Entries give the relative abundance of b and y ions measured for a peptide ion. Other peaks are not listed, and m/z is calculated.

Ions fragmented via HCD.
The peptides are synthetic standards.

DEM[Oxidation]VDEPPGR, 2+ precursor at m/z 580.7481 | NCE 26
(175.119 4)[y(1)] (232.140 2)[y(2)] (245.077 12)[b(2)] (329.193 13)[y(3)] (335.661 2)[y(6)²⁺] (392.112 74)[b(3)] (426.246 100)[y(4)] (458.713 43)[y(8)²⁺]
(491.181 23)[b(4)] (555.289 33)[y(5)] (606.208 14)[b(5)] (670.315 92)[y(6)] (735.250 13)[b(6)] (769.384 54)[y(7)] (916.419 15)[y(8)]

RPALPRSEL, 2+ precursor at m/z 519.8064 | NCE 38
(132.102 23)[y(1)] (254.161 6)[b(2)] (268.171 1)[b(5)²⁺] (325.198 6)[b(3)] (346.222 24)[b(6)²⁺] (389.738 5)[b(7)²⁺] (438.282 47)[b(4)] (441.756 14)[y(8)²⁺]
(454.259 30)[b(8)²⁺] (504.278 1)[y(4)] (535.335 8)[b(5)] (601.330 30)[y(5)] (714.414 15)[y(6)] (785.452 25)[y(7)] (882.504 100)[y(8)]

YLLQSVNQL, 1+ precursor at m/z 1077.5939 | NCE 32
(260.160 10)[y(2)] (277.155 100)[b(2)] (374.203 20)[y(3)] (390.239 34)[b(3)] (473.272 6)[y(4)] (518.297 21)[b(4)] (560.304 10)[y(5)] (605.329 18)[b(5)]
(688.362 7)[y(6)] (704.398 5)[b(6)] (818.441 5)[b(7)] (946.499 6)[b(8)]

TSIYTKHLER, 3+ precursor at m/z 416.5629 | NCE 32
(175.119 36)[y(1)] (189.087 24)[b(2)] (277.656 30)[y(4)²⁺] (304.162 13)[y(2)] (341.703 18)[y(5)²⁺] (392.227 35)[y(6)²⁺] (416.222 10)[b(7)²⁺] (417.246 40)[y(3)]
(473.759 85)[y(7)²⁺] (530.301 22)[y(8)²⁺] (537.285 6)[b(9)²⁺] (554.305 100)[y(4)] (573.817 17)[y(9)²⁺] (682.399 39)[y(5)] (783.447 52)[y(6)] (946.510 31)[y(7)]